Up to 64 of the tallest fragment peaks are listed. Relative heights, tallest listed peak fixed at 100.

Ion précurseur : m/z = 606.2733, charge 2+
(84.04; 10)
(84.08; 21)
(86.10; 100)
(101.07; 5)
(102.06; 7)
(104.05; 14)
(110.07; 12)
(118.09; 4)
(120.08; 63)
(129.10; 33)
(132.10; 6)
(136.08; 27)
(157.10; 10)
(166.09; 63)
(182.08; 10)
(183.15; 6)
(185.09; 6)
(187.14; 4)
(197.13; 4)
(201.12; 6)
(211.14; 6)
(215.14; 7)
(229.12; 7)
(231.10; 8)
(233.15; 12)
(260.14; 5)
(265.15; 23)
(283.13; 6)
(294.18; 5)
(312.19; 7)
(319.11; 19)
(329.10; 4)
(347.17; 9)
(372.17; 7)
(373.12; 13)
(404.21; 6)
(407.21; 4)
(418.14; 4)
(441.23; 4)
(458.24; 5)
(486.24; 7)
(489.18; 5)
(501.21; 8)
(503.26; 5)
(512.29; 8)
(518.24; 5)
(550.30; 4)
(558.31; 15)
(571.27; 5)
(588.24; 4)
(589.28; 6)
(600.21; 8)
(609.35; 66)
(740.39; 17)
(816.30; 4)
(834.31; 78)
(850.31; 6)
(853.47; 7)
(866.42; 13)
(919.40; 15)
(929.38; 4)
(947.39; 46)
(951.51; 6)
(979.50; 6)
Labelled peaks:
y1	166.09
y2	265.15
b3	372.17
b4	501.21
b5	588.24
b7	834.31
b8	947.39
b7-H2O	816.30
b8-H2O	929.38
a8	919.40
int(DI-CO)	201.12
int(DI)	229.12
imm(E-H2O)	84.04
imm(L/I)	86.10
imm(E)	102.06
imm(M)	104.05
imm(H)	110.07
imm(F)	120.08
imm(Y)	136.08
Possible sequences:
- YAHESMDIVF: 0.99
Modified residues: none | Elemental formula: C55H78N12O17S | Mass error: -0.7 ppm | Matched intensity: 54% | Bonds covered: 6 of 9 | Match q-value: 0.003 | Organism: Homo sapiens | Observed mass: 1210.532 Da | Order not fixed by the main ion series: Y1-H3, M6-D7
Probably co-isolated: SPEDEYELLMPHRIS (3+), giving b2 185.09, y4 512.29, y5 609.35, y6 740.39, b7 850.31, y7 853.47

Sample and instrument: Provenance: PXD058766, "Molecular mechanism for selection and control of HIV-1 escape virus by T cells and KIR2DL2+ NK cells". Species in the dataset: Homo sapiens and Human immunodeficiency virus 1. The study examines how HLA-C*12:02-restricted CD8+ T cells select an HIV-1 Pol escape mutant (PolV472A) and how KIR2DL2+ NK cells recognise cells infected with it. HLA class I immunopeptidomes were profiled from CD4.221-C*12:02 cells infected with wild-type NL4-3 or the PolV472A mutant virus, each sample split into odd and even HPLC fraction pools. The peptides were not produced by a protease digestion step. Instrument for these spectra: Q Exactive HF.